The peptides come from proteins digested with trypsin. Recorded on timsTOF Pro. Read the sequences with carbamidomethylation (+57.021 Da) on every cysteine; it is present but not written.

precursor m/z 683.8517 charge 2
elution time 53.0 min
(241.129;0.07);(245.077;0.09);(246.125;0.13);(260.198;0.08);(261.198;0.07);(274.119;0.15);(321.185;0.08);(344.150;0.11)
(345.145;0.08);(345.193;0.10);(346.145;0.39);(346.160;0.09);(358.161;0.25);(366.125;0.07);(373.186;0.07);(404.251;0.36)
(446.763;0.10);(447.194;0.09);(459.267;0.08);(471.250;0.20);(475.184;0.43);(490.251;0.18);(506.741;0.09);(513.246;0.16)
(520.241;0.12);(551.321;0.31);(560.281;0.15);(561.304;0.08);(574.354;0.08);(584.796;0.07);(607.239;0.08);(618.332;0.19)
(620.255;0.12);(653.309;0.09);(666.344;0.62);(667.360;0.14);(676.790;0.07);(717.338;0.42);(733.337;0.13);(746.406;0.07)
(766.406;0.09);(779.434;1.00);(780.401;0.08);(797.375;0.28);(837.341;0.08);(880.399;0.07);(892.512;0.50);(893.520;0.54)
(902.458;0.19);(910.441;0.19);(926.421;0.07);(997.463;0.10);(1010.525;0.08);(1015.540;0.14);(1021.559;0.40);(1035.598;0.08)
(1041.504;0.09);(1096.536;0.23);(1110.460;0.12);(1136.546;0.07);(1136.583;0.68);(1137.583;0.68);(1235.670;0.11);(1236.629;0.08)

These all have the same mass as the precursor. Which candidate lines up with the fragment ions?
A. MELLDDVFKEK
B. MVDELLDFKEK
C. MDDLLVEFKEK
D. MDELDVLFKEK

B - MVDELLDFKEK. The number of matched b and y ions is 4 for A, 12 for B, 8 for C and 4 for D.

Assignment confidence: 0.99
Annotation: internal DE (245.077); b3 (346.145); internal DEL (358.161); y3 (404.251); y7²⁺ (446.763); a4 (447.194); b4 (475.184); internal DFKE (520.241); y4 (551.321); y9-NH3²⁺ (560.281); y10²⁺ (618.332); y5 (666.344); y6 (779.434); y7 (892.512); y7 13C (893.520); y8 (1021.559); y9 (1136.583); y9 13C (1137.583); y10 (1235.670)